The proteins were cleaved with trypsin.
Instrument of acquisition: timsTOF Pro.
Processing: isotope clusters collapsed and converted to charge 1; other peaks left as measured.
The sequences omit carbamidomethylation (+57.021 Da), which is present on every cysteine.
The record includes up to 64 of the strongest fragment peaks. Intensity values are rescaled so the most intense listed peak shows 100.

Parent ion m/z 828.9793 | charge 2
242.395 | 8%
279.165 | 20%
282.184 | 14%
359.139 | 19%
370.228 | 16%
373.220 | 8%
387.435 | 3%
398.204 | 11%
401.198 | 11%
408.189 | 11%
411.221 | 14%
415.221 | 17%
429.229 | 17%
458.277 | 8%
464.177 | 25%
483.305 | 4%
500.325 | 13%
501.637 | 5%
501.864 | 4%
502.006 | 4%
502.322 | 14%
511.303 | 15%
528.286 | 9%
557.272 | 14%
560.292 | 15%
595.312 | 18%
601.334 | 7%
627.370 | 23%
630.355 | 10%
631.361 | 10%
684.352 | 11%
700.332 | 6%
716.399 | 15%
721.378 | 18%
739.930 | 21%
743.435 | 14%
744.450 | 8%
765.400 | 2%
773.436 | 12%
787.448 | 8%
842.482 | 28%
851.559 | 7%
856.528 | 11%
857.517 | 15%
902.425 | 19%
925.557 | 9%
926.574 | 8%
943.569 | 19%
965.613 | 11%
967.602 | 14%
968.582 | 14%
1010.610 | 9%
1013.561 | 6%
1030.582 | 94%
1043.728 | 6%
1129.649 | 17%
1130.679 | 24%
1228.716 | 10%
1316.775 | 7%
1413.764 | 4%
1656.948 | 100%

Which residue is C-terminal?
R (arginine).

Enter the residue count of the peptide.
The peptide is 15 residues long.

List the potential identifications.
1. ILDSVVSSLLEKPTR, probability 99%

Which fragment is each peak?
ion	m/z
y3	373.220
internal DSVV	401.198
b4-H2O	411.221
b4	429.229
y4-H2O	483.305
b6	627.370
y5	630.355
y6	743.435
y7	856.528
y8-H2O	925.557
y8	943.569
y9-NH3	1013.561
y9	1030.582
y10	1129.649
y11	1228.716
y13-NH3	1413.764
precursor	1656.948

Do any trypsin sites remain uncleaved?
Zero.

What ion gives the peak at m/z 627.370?
m/z 627.370 represents b6, namely the first 6 residues (ILDSVV), charge 1+.